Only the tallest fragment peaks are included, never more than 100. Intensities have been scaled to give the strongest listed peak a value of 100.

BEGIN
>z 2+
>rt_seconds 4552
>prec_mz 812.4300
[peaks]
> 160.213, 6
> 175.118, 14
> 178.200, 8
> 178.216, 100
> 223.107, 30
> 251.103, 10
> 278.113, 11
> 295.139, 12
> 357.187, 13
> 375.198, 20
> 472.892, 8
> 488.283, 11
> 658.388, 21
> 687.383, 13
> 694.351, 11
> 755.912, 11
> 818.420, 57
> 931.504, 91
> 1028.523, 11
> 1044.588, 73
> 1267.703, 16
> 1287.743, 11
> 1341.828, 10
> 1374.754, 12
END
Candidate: SYSK[GG]LLC[Carbamidomethyl]GLLAER
Confidence in the match: confident
Monoisotopic mass: 1622.8450 Da | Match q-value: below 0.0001 | Source protein: Macrophage migration inhibitory factor (MIF, P14174) | Position in protein: 75-87 | Taxon: Homo sapiens | Order not fixed by the main ion series: S1-Y2, S3-K4, G8-L9, A11-E12
Fragment annotation: {"175.118": "y1", "223.107": "a2", "251.103": "b2", "357.187": "y3-H2O", "375.198": "y3", "488.283": "y4", "658.388": "y6", "687.383": "y11++", "818.420": "y7", "931.504": "y8", "1044.588": "y9"}

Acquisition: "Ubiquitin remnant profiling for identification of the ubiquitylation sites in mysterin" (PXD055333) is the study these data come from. Species of origin: Homo sapiens. The sample: strain: HEK293T; material: cells; genotype: mysterin ATPase mutant (K2426A/K2775A) overexpression; extract: K-ε-GG ubiquitin remnant peptide enrichment. The sample was digested using trypsin. Fragmentation: HCD; instrument: Orbitrap Fusion Lumos.